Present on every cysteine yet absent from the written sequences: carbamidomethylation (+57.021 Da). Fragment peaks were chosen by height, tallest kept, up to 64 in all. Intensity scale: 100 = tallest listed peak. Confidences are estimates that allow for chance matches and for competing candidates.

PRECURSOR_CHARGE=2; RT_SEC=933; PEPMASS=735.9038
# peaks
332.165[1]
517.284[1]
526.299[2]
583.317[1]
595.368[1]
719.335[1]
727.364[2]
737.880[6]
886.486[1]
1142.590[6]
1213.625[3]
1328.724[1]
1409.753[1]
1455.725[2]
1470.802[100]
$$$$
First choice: AAAIQAISLDADRR (tentative)
Labelled peaks: 517.284 y4, 1328.724 y12, 526.299 b6, 1470.802 precursor

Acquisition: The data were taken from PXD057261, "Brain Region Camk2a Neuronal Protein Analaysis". The sample was obtained from Mus musculus. Conditions of this sample: extract: BONCAT-labelled protein enrichment (DBCO beads). enzyme=trypsin. Which instrument? timsTOF Pro.